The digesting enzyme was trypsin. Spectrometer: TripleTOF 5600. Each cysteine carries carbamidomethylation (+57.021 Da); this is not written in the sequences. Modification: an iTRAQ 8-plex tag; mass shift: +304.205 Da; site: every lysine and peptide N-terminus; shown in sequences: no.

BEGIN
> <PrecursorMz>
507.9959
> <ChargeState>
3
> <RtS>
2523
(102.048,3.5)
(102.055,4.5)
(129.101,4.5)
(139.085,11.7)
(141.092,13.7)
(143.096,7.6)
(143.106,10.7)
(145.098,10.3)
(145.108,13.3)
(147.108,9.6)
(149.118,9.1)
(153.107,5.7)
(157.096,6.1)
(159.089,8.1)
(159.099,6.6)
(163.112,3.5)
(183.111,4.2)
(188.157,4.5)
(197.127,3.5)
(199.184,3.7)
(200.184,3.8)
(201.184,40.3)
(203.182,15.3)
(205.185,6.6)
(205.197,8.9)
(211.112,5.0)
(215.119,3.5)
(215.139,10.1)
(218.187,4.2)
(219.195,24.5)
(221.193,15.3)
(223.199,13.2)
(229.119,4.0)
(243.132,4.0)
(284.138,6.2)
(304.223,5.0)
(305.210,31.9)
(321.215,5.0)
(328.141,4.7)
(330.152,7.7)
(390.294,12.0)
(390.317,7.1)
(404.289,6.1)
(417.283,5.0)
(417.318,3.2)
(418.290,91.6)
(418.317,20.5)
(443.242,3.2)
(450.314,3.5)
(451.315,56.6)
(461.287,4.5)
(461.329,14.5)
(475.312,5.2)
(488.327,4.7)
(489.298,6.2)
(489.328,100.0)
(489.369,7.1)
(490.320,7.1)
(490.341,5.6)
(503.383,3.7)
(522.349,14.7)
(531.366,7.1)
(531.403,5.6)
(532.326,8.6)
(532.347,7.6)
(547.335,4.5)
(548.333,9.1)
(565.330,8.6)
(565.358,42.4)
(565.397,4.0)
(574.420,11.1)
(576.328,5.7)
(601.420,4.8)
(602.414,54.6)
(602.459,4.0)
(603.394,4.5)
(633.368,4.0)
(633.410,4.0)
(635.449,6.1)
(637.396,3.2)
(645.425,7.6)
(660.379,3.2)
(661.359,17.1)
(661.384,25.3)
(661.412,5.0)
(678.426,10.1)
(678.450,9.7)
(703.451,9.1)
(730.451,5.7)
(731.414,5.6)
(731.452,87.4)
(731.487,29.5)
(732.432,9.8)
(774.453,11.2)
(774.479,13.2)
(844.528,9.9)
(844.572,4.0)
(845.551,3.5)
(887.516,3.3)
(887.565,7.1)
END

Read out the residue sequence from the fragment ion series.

Converting the precursor at m/z 507.9959 (3+) to neutral mass gives 1520.966 Da.

y fragments, read from the C-terminus, starting with one water and one proton (19.018):
y1 451.315: +432.297 = K(+304.21)
y2 565.358: +114.043 = N
y3 678.450: +113.092 = L/I
How far from the last y ion to MH+? 843.52 = residues not identified by this step

b ions: N-terminus first, starting mass one proton (1.007):
b1 418.290: +417.283 = L/I with the terminal +304.21
b2 489.328: +71.038 = A
b3 602.414: +113.086 = L/I
b4 731.452: +129.038 = E
b5 844.528: +113.076 = L/I
How far from the last b ion to MH+ minus water? 659.43 = residues not identified by this step

The spectrum is assigned to LAIEILNK, calculated mass 1520.975 Da. Caveat: nothing in these steps tells L from I.

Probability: 99%
Peak labels:
102.055 → immonium E
215.139 → internal IE-CO
243.132 → internal IE
305.210 → intact tag
390.294 → a1
418.290 → b1
451.315 → y1
461.329 → a2
489.328 → b2
548.333 → y2-NH3
565.358 → y2
574.420 → a3
602.414 → b3
661.412 → y3-NH3
678.450 → y3
731.452 → b4
844.528 → b5